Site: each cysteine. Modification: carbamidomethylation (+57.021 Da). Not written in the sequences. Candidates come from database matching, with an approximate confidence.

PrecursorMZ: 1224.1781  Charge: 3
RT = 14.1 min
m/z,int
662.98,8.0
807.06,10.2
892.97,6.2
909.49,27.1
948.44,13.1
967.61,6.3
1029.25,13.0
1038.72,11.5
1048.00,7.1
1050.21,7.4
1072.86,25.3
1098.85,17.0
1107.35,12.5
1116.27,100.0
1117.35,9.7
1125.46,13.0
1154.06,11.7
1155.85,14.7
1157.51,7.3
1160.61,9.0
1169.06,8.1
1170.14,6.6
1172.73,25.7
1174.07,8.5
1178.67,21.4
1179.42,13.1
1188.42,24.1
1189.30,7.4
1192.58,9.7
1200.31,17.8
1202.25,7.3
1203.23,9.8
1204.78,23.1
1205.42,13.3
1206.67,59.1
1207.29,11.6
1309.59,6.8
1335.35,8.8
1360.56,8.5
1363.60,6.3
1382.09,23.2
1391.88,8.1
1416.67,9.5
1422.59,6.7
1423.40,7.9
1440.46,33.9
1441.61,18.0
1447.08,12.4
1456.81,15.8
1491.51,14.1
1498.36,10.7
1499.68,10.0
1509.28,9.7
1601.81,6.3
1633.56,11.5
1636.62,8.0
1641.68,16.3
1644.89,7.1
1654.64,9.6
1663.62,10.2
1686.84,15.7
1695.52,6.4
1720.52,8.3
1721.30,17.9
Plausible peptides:
1. HGSTSGQSSSSGQHDSSSGQSSSYGQHESASHHASGR [90%]
Modifications: none
Molecular formula: C141H212N54O63
Monoisotopic mass: 3669.5045 Da
Intensity explained: 38%
Backbone bonds with an ion: 11 of 36
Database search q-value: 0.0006
From protein: Hornerin (HRNR, Q86YZ3)
Location: 844-880
Neutral mass: 3669.512 Da
Order not shown by the fragments: G2-S3, S5-Q13, H14-D15, S18-Q20, S21-Y24, G25-E28, S29-S35, G36-R37
Peak identities:
- 892.97: y17 2+
- 909.49: y9
- 1029.25: y20 2+
- 1072.86: y21 2+
- 1116.27: y22 2+
- 1155.85: b24 2+
- 1157.51: y11-H2O
- 1178.67: y36 3+
- 1188.42: b13
- 1189.30: b13 isotope
- 1360.56: y13
- 1422.59: b15-H2O
- 1423.40: b15-NH3
- 1440.46: b15
- 1441.61: b15 isotope
- 1499.68: y30-H2O 2+ or a16
- 1644.89: y33 2+
- 1695.52: y34 2+
- 1720.52: b35 2+

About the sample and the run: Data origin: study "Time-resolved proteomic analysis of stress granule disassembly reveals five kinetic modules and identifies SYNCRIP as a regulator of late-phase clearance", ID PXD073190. Taxon: Homo sapiens. The sample: strain: HEK293T; material: stress granule cores (cells); genotype: Halo-FLAG-G3BP1 expression; treatment: sodium arsenite stress then recovery, VL1 UV crosslinking; dose: 300 µM arsenite, 30 min; extract: anti-FLAG immunoprecipitation of G3BP1-proximal proteins. For digestion, trypsin was used. Acquired on LTQ Orbitrap with CID. Expect fragment mass errors of up to 0.5 m/z.